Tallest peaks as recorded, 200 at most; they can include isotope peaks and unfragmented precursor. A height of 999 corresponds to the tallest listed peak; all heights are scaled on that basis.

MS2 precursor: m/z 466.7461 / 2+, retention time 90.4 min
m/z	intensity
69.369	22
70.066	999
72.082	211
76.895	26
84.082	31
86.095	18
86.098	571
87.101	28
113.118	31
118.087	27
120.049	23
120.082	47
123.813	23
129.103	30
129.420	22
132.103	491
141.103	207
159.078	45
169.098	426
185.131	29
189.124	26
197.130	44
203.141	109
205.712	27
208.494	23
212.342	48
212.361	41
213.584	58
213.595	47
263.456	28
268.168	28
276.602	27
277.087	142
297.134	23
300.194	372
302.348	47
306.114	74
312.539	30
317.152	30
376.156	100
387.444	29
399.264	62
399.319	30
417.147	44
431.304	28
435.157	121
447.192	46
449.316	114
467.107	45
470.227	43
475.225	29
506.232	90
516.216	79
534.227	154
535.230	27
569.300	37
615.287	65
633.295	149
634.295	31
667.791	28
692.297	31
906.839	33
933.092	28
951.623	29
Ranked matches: {"SAM[Oxidation]EVVPAL": "confident, 99%"}
Mods: oxidation on M3
Chemical formula: C40H69N9O14S
Calculated monoisotopic mass: 931.4685 Da
Precursor error: +9.8 ppm
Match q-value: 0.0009
Annotation: Imm-P at 70.066, Imm-V at 72.082, Imm-L/I at 86.095, y1 at 132.103, int(PA-CO) at 141.103, b2 at 159.078, int(PA) at 169.098, y2-H2O at 185.131, int(VP) at 197.130, y2 at 203.141, int(VPA) at 268.168, int(M[Oxidation]E) at 277.087, y3 at 300.194, b3 at 306.114, int(M[Oxidation]EV) at 376.156, y4 at 399.264, b4-H2O at 417.147, b4 at 435.157, int(AM[Oxidation]EV) at 447.192, b5-CH4SO at 470.227, int(M[Oxidation]EVV) at 475.225, a5 at 506.232, b5-H2O at 516.216, b5 at 534.227, b5 M+1 at 535.230, b6-CH4SO at 569.300, b6-H2O at 615.287, b6 at 633.295, b6 M+1 at 634.295

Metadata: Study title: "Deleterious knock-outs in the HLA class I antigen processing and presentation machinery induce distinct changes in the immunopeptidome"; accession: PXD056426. The origin of the sample is Homo sapiens. Recorded for this sample: strain: HAP1; material: cultured cells; extract: HLA class I immunopeptides (W6/32 immunoprecipitation). These are peptides measured without any protease digest. The mass spectrometer used was Q Exactive HF, with HCD as the fragmentation method.